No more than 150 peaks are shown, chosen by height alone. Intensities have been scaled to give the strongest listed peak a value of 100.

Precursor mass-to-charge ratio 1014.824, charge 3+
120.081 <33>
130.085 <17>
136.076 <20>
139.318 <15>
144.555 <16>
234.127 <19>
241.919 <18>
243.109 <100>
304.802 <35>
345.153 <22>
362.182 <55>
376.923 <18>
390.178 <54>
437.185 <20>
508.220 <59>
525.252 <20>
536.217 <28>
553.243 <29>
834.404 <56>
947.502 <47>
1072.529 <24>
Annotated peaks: {"834.404": "y8", "947.502": "y9", "243.109": "b3", "390.178": "b4", "553.243": "b5", "130.085": "y1-NH3", "536.217": "b5-NH3", "362.182": "a4", "120.081": "imm F", "136.076": "imm Y"}
Suggested sequence: AGNFYLDNTGTLVTGDGYHVLNMNGGTIK
Confidence: toss-up
Alternatives: none close
Measured neutral mass: 3041.450 Da

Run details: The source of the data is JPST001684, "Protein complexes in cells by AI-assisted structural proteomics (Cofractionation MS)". The sample was taken from Bacillus subtilis subsp. subtilis str. 168. Experimental condition: strain: 168. Digestion protease: trypsin. Mass spectrometer: Q Exactive.